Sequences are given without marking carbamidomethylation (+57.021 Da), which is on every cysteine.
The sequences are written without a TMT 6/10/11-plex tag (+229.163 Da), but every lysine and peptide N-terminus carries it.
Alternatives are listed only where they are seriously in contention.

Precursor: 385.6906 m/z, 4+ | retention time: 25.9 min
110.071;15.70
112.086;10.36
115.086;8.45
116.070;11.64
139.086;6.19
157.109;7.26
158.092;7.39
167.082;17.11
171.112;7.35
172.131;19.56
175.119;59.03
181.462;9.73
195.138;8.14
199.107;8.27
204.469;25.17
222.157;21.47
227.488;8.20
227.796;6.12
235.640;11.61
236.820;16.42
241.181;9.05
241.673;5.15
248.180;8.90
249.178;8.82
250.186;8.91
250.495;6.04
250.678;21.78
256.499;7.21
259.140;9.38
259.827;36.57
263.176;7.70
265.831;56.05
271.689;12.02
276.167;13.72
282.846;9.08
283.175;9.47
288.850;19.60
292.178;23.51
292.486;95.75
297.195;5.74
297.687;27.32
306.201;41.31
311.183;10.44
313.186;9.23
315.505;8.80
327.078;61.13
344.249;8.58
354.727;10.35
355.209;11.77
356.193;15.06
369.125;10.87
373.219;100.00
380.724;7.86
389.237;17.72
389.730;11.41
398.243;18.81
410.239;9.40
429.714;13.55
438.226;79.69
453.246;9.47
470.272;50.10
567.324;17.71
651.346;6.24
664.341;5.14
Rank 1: RRS(ph)PS(ph)PPPTR
Chance of being right: 0.99
Chemical formula: C56[13C]4H105N20[15N]O22P2 | Calculated mass: 1538.7323 Da | Mass error: +0.7 ppm | Explained intensity: 40% | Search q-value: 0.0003 | Protein: Serine/arginine repetitive matrix protein 1 (SRRM1, Q8IYB3) | Species: Homo sapiens | Measured neutral mass: 1538.733 Da | Stretches of unproven order: R1-R2, S3-S5
Explained peaks: 112.086 is R-NH3 immonium, 157.109 is y1-H2O, 158.092 is y1-NH3, 175.119 is y1, 181.462 is b2(3+), 235.640 is y4(2+), 259.140 is y2-NH3, 263.176 is b2-NH3(2+), 271.689 is b2(2+), 276.167 is y2, 306.201 is b3-H3PO4(2+), 354.727 is b4-H3PO4(2+), 355.209 is y3-H2O, 356.193 is y3-NH3, 373.219 is y3, 438.226 is b5-H3PO4(2+), 453.246 is y4-NH3, 470.272 is y4, 567.324 is y5

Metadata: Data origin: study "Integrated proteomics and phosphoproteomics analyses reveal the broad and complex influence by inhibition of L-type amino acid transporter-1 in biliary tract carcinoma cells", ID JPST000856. The sample material stems from Homo sapiens. Recorded for this sample: strain: HuCCT1; material: biliary tract cancer cells; extract: IMAC phosphopeptide enrichment. Digestion: trypsin. The experiment used Q Exactive as its mass spectrometer.